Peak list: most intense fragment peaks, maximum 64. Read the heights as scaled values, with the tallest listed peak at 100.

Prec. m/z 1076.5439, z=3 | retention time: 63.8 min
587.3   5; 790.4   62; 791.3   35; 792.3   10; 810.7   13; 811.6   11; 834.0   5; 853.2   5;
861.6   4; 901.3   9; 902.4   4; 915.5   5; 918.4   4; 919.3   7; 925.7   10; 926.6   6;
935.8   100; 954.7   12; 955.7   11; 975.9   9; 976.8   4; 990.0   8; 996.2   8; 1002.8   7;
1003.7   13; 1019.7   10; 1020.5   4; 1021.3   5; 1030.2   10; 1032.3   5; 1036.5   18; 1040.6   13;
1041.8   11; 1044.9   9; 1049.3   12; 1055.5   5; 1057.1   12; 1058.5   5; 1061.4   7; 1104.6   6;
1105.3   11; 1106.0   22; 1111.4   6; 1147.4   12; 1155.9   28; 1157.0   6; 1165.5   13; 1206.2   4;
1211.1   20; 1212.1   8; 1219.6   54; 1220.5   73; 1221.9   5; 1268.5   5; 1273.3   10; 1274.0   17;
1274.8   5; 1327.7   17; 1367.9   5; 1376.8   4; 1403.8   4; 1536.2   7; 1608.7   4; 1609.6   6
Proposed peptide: [TMT6plex]-K[TMT6plex]PFMLDEEGDTQTEETQPSETK[TMT6plex] (confidence 99%)
Mods: a TMT 6/10/11-plex tag on the N-terminus, a TMT 6/10/11-plex tag on K1 and a TMT 6/10/11-plex tag on K22
Calculated mass: 3226.6160 Da
Bonds covered: 10 of 21
Protein match: Eukaryotic translation initiation factor 2 subunit 2 (EIF2S2, P20042)
Protein positions: 21-42
Taxon: Homo sapiens
Observed mass: 3226.610 Da
Peak identities: 790.4 -> y5 | 918.4 -> y6 | 954.7 -> y15++ | 587.3 -> b1 | 861.6 -> b11++ | 925.7 -> b12++ | 975.9 -> b13++ | 1040.6 -> b14++ | 1105.3 -> b15++ | 1155.9 -> b16++ | 1219.6 -> b17++ | 1268.5 -> b18++ | 1019.7 -> y7 or y16++ | 791.3 -> y5 isotope

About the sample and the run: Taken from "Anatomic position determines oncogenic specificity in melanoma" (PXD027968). The sample originates from Homo sapiens. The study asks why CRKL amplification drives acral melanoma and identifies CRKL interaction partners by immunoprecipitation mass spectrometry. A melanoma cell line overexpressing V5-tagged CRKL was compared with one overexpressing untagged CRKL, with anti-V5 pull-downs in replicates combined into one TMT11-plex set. Conditions of this sample: strain: WM3918; material: melanoma cells; genotype: CRKL overexpression; extract: anti-V5 immunoprecipitation; multiplexed groups: V5-tagged CRKL bait (6 replicates) and untagged CRKL control (5 replicates). Proteolytic enzyme: trypsin. Measured on Orbitrap Fusion Lumos (CID). Fragments were measured at unit resolution, so match them within 0.5 m/z.